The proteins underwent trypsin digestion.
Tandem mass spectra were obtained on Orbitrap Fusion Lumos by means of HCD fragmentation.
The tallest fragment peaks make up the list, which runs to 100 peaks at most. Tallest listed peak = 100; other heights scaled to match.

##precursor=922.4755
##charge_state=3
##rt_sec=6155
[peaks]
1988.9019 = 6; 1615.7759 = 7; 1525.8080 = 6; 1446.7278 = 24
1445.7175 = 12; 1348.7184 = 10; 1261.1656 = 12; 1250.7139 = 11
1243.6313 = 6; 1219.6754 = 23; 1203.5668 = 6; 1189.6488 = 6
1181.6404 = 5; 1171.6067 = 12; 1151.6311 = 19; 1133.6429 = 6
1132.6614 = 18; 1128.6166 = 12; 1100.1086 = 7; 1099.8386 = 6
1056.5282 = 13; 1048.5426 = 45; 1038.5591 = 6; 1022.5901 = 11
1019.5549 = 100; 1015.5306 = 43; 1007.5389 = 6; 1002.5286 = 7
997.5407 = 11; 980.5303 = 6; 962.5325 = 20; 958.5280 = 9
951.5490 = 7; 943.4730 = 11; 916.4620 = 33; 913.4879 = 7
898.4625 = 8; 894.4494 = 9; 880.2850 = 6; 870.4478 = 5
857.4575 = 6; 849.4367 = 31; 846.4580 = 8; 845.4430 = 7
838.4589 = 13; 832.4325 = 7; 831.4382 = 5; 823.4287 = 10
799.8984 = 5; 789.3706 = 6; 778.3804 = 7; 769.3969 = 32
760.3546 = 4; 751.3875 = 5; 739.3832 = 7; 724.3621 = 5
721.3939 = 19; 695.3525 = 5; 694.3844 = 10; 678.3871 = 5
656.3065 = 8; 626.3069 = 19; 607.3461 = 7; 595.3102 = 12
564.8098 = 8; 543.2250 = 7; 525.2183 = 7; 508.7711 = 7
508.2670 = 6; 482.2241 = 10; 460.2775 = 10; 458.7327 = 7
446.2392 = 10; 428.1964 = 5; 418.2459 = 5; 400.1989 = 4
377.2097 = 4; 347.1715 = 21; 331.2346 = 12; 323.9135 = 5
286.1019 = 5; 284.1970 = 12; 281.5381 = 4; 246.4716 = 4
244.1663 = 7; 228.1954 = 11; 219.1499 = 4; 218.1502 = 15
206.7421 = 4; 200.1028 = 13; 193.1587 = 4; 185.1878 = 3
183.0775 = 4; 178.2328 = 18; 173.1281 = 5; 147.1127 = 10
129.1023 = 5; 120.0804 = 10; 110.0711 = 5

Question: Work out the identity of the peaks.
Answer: y9 at 1019.5549; b9 at 1015.5306; b8 at 916.4620; b7 at 769.3969; y11 at 1219.6754; y8 at 962.5325; y6 at 721.3939; y2 at 218.1502; int IGL at 284.1970; b10 at 1128.6166; y3 at 331.2346; y12 at 1348.7184; y4 at 460.2775; immonium F at 120.0804; y1 at 147.1127; b6 at 656.3065; b5 at 543.2250; y9-17 at 1002.5286; y5 at 607.3461; b5-18 at 525.2183; b15-18 at 1615.7759; b11 at 1243.6313; y7-18 at 831.4382; b7-18 at 751.3875; y1-18 at 129.1023; b4 at 428.1964; a4 at 400.1989

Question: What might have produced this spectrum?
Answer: C(+57.02)GPIDILFVLDSSESIGLQNFEIAK
How sure: confident

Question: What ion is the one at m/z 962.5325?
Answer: m/z 962.5325 is due to y8, that is, the last 8 residues (LQNFEIAK), charge 1+.

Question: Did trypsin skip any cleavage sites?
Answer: None present.